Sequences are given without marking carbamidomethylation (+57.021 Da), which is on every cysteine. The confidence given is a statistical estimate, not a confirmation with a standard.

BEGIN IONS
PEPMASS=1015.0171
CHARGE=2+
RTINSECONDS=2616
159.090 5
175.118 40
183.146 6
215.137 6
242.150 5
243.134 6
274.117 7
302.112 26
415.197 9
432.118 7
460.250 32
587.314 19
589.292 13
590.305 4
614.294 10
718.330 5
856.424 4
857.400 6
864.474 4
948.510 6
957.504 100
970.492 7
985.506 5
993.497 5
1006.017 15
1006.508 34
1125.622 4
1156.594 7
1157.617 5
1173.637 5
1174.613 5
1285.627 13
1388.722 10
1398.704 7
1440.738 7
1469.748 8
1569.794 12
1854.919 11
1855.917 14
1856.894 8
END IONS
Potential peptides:
1. DWLQAIESVIREEGVER (99%)
PTMs: none
Molecular formula: C88H141N25O30
Precursor mass error: -3.9 ppm
Share of listed intensity explained: 88%
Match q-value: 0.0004
Order not shown by the fragments: Q4-A5, I6-E7, S8-R11, G14-E16
Annotated peaks: 175.118 y(1) | 460.250 y(4) | 589.292 y(5) | 718.330 y(6) | 1173.637 y(10) | 587.314 y(10)(2+) | 864.474 y(15)(2+) | 957.504 y(16)(2+) | 302.112 b(2) | 415.197 b(3) | 614.294 b(5) | 856.424 b(7) | 1440.738 b(12) | 1569.794 b(13) | 1854.919 b(16) | 857.400 y(7)-NH3 | 970.492 y(8)-NH3 | 1156.594 y(10)-NH3 | 1285.627 y(11)-NH3 | 1398.704 y(12)-NH3 | 1469.748 y(13)-NH3 | 948.510 y(16)-H2O(2+) | 274.117 a(2) | 1006.017 precursor-H2O(2+) | 1006.508 precursor-NH3(2+) | 215.137 int IE-CO | 242.150 int LQ | 243.134 int IE | 159.090 immonium W | 1855.917 b(16) iso1

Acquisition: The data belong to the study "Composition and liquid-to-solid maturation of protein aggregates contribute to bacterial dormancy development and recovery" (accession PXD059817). The origin of the sample is Escherichia coli. Recorded for this sample: material: cells; extract: insoluble protein aggregates (detergent-washed pellet). The enzyme used for digestion was trypsin. Data acquired on Q Exactive HF.